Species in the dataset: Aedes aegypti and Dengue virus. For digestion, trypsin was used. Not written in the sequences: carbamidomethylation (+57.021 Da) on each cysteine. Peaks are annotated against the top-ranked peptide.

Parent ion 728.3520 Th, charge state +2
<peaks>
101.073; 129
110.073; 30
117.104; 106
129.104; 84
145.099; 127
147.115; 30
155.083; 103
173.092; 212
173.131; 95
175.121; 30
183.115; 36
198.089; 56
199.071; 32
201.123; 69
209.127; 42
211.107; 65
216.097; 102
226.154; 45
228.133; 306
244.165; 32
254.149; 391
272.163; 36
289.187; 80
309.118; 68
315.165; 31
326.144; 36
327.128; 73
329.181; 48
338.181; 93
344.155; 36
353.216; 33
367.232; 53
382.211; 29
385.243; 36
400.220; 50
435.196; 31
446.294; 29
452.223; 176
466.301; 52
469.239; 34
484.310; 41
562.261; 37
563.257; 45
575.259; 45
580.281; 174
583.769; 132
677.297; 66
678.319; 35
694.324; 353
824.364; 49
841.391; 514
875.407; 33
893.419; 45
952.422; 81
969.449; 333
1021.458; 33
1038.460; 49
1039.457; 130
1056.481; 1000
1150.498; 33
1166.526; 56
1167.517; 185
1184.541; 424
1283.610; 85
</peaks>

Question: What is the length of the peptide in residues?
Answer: The peptide is 12 residues long.

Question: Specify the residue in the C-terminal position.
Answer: Tyrosine (Y)

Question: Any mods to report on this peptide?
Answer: No, there is none to report.

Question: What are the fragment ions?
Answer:
338.18: y2 +RY
452.22: y3 +N
580.28: y4 +Q
694.32: y5 +N
841.39: y6 +F
969.45: y7 +Q
1056.48: y8 +S
1184.54: y9 +Q
1283.61: y10 +V
173.09: b2 +AT
400.22: b4 +VQ
435.20: y3-NH3
563.26: y4-NH3
677.30: y5-NH3
824.36: y6-NH3
952.42: y7-NH3
1039.46: y8-NH3
1166.53: y9-H2O
1167.52: y9-NH3
583.77: y9-H2O++
155.08: b2-H2O
254.15: b3-H2O
382.21: b4-H2O
469.24: b5-H2O
145.10: a2
244.17: a3
201.12: int TV
216.10: int QS
228.13: int VQ
315.17: int VQS
326.14: int QSQ-H2O
329.18: int TVQ
344.16: int QSQ

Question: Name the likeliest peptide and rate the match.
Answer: ATVQSQFNQNRY [firm]

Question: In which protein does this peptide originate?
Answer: Secretory carrier-associated membrane protein (AaeL_AAEL000090, A0A1S4EUX4, Aedes aegypti), residues 343 to 354.

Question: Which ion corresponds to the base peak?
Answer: The annotation at m/z 1056.481 is y8, which stands for the last 8 residues (SQFNQNRY), charge 1+.

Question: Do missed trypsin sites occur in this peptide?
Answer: 1 skipped, after R11.

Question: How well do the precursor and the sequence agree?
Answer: We calculate m/z 728.3524, so the error is -0.5 ppm.